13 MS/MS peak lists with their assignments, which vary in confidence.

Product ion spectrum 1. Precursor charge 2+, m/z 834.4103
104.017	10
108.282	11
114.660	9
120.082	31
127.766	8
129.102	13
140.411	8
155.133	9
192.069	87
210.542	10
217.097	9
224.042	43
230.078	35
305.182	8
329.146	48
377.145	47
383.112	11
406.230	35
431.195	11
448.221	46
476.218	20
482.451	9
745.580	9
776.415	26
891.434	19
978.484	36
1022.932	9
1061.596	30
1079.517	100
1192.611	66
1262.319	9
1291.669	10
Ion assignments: none made
Candidates, best first: not identified

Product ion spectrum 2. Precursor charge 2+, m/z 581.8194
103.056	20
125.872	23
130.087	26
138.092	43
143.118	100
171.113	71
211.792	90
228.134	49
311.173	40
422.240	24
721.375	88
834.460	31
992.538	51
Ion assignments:
- y1-NH3+, 130.087
- a2+, 143.118
- b2+, 171.113
- b3+, 228.134
- b4-H2O+, 311.173
- y7+, 721.375
- y8+, 834.460
- y10+, 992.538
Candidates, best first:
#1 VAGTITGSEISK, 0.90
From protein: Glutamate synthase [NADPH] large chain (gltA, P39812)
Location: 1252-1263

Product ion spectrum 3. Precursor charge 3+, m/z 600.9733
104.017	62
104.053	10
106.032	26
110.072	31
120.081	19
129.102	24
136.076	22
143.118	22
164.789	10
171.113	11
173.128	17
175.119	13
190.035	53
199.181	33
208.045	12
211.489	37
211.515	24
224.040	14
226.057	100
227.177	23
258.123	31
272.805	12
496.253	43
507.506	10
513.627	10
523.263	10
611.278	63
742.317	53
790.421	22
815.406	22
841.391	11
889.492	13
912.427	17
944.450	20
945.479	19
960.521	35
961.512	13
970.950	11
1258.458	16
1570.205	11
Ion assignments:
- immonium M, 104.053
- immonium H, 110.072
- immonium F, 120.081
- y1+, 175.119
- y4+, 496.253
- b6+, 523.263
- y5+, 611.278
- y6+, 742.317
- b9+, 790.421
- y7+, 841.391
- b10+, 889.492
- y8+, 912.427
- b11+, 960.521
Candidates, best first:
#1 GTIGGHPAVVAVMDSSFR, 0.90
From protein: Acetyl-coenzyme A carboxylase carboxyl transferase subunit beta (accD, C0SP93)
Location: 115-132

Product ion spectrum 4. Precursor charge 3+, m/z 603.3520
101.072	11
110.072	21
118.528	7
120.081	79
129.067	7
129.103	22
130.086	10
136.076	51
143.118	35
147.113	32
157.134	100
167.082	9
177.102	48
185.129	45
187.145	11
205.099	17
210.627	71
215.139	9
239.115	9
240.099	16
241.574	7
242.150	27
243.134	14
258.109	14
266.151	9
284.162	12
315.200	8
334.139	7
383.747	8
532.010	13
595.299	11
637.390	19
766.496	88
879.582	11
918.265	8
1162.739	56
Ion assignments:
- immonium Q, 101.072
- immonium F, 120.081
- int AG, 129.067
- y1-H2O+, 129.103
- y1-NH3+, 130.086
- y1+, 147.113
- a2+, 157.134
- int GF-CO, 177.102
- b2+, 185.129
- int GF, 205.099
- int EQ-H2O, 240.099
- b3+, 242.150
- int EQ, 258.109
- int PSV-H2O, 266.151
- int PSV, 284.162
- int GFE, 334.139
- y7++, 383.747
- y12-NH3++, 637.390
- y7+, 766.496
- y8+, 879.582
- y11+, 1162.739
Candidates, best first:
#1 LAGFEQPSVLPGRLPVK, 0.90
From protein: Surfactin synthase subunit 2 (srfAB, Q04747)
Location: 203-219

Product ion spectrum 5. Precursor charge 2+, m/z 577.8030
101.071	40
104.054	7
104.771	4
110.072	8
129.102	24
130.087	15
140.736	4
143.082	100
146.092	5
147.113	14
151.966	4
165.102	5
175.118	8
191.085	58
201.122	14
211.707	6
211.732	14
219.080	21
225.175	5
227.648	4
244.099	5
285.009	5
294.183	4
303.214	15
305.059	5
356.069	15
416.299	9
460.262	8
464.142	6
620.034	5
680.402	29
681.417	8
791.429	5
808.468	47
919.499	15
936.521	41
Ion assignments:
- immonium Q, 101.071
- immonium M, 104.054
- y1-H2O+, 129.102
- y1-NH3+, 130.087
- y1+, 147.113
- a2+, 191.085
- b2+, 219.080
- y2+, 303.214
- y3+, 416.299
- y5+, 680.402
- y6+, 808.468
- y7-NH3+, 919.499
- y7+, 936.521
Candidates, best first:
#1 SMQQTYIRK, 0.99
From protein: Uncharacterized ABC transporter ATP-binding protein YfmR (yfmR, O06476)
Location: 432-440

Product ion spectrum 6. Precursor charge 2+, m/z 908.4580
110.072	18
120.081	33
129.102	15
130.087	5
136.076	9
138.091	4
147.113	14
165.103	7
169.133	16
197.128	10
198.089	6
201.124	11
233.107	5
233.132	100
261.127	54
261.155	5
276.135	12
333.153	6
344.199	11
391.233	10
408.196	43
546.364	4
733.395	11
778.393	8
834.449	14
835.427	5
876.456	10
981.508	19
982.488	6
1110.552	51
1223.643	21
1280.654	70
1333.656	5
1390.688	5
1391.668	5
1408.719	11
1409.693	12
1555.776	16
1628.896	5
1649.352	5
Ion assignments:
- immonium F, 120.081
- y1-H2O+, 129.102
- y1-NH3+, 130.087
- y1+, 147.113
- b2-CH4SO+, 197.128
- a2+, 233.132
- b2+, 261.127
- int FQ, 276.135
- int FQG, 333.153
- b3-CH4SO+, 344.199
- y3+, 391.233
- b3+, 408.196
- y6+, 733.395
- y13++, 778.393
- y7+, 834.449
- p-CH4SO++, 876.456
- y8+, 981.508
- b8+, 982.488
- y9+, 1110.552
- y10+, 1223.643
- y11+, 1280.654
- y12-H2O+, 1390.688
- y12-NH3+, 1391.668
- y12+, 1408.719
- y13+, 1555.776
Candidates, best first:
#1 M[Oxidation]IFQGIEFTGERPFK, 0.99
From protein: Valine--tRNA ligase (valS, Q05873)
Location: 496-510

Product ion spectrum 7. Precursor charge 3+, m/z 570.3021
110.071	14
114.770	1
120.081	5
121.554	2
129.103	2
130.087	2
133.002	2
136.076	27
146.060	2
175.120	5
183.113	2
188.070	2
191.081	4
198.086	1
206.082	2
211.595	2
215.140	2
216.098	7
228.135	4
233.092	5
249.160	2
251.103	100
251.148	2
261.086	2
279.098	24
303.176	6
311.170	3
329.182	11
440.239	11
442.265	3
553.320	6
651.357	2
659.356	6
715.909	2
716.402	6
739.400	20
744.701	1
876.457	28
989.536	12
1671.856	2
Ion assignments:
- immonium H, 110.071
- immonium Y, 136.076
- y1+, 175.120
- int NT-H2O, 198.086
- int TL, 215.140
- int NT, 216.098
- int LN, 228.135
- a2+, 251.103
- int LH, 251.148
- b2-H2O+, 261.086
- b2+, 279.098
- y2+, 303.176
- int LNT-H2O, 311.170
- int LNT, 329.182
- y3+, 440.239
- int LNTL, 442.265
- y4+, 553.320
- y10++, 659.356
- y11++, 715.909
- y5+, 739.400
- y6+, 876.457
- y7+, 989.536
Candidates, best first:
#1 DYLNTLLHWIHQR, 0.99
From protein: Nucleoside triphosphate/diphosphate phosphatase (ygaC, Q796Z1)
Location: 143-155

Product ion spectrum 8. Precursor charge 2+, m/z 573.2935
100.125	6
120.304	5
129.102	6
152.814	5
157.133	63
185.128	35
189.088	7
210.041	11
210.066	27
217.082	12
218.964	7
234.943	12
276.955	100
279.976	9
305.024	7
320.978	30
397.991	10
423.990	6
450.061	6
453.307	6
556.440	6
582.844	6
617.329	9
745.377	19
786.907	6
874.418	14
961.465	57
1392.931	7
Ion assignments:
- a2+, 157.133
- b2+, 185.128
- y5+, 617.329
- y6+, 745.377
- y7+, 874.418
- y8+, 961.465
Candidates, best first:
#1 ALSEQEDVVR, 0.90
From protein: ATP-dependent helicase/nuclease subunit A (addA, P23478)
Location: 780-789

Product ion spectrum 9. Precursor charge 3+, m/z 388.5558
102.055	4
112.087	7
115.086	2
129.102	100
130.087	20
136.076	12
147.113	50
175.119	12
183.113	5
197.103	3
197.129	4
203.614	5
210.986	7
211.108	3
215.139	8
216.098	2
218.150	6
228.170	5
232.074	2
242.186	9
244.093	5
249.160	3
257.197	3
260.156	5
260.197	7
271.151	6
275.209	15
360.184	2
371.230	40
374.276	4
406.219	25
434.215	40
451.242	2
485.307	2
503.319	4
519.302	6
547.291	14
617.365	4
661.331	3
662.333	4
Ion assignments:
- immonium E, 102.055
- immonium R-NH3, 112.087
- y1-H2O+, 129.102
- y1-NH3+, 130.087
- immonium Y, 136.076
- y1+, 147.113
- b2-NH3+, 197.103
- y2-H2O+, 257.197
- b3+, 271.151
- y2+, 275.209
- y3+, 374.276
- a4+, 406.219
- b4+, 434.215
- y4-H2O+, 485.307
- y4+, 503.319
- a5+, 519.302
- b5+, 547.291
- y5+, 617.365
- b6+, 661.331
Candidates, best first:
#1 GRGYINEVKK, 0.99
From protein: Uncharacterized protein YjjA (yjjA, O34394)
Location: 211-220

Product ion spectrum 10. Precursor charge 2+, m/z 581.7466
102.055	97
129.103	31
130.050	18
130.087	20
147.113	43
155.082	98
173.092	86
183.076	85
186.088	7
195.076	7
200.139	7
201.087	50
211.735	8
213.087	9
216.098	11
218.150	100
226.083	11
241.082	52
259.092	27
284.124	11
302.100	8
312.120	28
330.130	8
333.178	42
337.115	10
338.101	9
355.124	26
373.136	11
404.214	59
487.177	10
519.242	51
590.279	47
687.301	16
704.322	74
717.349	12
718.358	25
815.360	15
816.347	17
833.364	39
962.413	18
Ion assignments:
- a1+, 102.055
- y1-H2O+, 129.103
- y1-NH3+, 130.087
- y1+, 147.113
- a2+, 173.092
- b2-H2O+, 183.076
- int NA, 186.088
- y2-H2O+, 200.139
- b2+, 201.087
- y2+, 218.150
- int EE-H2O, 241.082
- int EE, 259.092
- int DAD, 302.100
- b3-H2O+, 312.120
- b3+, 330.130
- y3+, 333.178
- int EEN-H2O, 355.124
- int EEN, 373.136
- y4+, 404.214
- y5+, 519.242
- y6+, 590.279
- y7-NH3+, 687.301
- y7+, 704.322
- y8-H2O+, 815.360
- y8+, 833.364
- y9+, 962.413
Candidates, best first:
#1 EAEENADADAK, 0.99
From protein: Chaperone protein DnaK (dnaK, P17820)
Location: 488-498

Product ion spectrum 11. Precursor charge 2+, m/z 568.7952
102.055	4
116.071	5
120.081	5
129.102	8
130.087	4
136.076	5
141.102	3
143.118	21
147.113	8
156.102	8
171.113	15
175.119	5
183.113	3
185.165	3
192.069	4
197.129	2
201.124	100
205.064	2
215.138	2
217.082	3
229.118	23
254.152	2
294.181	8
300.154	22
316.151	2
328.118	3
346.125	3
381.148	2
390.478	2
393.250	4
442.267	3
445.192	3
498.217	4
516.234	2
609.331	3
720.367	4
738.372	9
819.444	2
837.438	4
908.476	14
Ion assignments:
- immonium E, 102.055
- immonium F, 120.081
- y1-H2O+, 129.102
- y1-NH3+, 130.087
- int AV-CO, 143.118
- y1+, 147.113
- int AV, 171.113
- a2+, 201.124
- int ES, 217.082
- b2+, 229.118
- y2+, 294.181
- b3+, 300.154
- int VES, 316.151
- int ESE, 346.125
- y3+, 393.250
- int VESE, 445.192
- y5+, 609.331
- y6-H2O+, 720.367
- y6+, 738.372
- y7+, 837.438
- y8+, 908.476
Candidates, best first:
#1 DIAVESEVFK, 0.99
From protein: DNA polymerase I (polA, O34996)
Location: 353-362

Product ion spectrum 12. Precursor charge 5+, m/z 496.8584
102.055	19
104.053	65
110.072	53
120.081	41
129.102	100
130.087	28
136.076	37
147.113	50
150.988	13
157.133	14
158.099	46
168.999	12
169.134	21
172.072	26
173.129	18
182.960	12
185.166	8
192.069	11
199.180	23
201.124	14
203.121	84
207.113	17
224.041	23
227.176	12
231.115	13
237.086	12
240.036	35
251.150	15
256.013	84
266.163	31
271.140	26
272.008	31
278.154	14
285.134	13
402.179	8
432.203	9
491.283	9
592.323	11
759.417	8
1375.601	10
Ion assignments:
- immonium M, 104.053
- immonium H, 110.072
- y1-H2O+, 129.102
- y1-NH3+, 130.087
- y1+, 147.113
- a2+, 203.121
- b2+, 231.115
- int VNG, 271.140
- y2+, 278.154
- b4+, 402.179
- y12+, 1375.601
Candidates, best first:
#1 MVNGVLLLHKPVGMTSHDC[+71.0371]VMK, 0.60

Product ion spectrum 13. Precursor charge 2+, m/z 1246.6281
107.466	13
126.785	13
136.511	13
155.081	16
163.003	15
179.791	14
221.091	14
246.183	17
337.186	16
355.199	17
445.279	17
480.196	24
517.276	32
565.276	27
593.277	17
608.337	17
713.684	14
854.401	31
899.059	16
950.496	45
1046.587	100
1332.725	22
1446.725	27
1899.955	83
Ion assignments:
- int PG, 155.081
- int GY, 221.091
- y2+, 246.183
- int PGVT, 355.199
- y4+, 445.279
- b6+, 593.277
- y5+, 608.337
- y18++, 950.496
- y9+, 1046.587
- y13+, 1446.725
- y18+, 1899.955
Candidates, best first:
#1 AIGYGMPGVTVNGNDPLEVYQAVK, 0.90
From protein: 2-oxoisovalerate dehydrogenase subunit alpha (bfmBAA, P37940)
Location: 204-227

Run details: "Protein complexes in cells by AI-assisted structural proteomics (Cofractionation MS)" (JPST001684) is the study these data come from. Taxonomy: Bacillus subtilis subsp. subtilis str. 168. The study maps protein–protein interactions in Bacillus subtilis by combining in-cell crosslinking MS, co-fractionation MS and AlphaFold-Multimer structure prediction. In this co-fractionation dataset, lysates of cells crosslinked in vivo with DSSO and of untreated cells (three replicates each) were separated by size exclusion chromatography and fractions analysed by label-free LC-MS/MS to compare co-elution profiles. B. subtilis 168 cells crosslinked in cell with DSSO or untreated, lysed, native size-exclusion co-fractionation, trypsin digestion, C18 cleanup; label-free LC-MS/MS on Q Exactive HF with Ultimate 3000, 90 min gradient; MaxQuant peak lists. The digest was prepared with trypsin.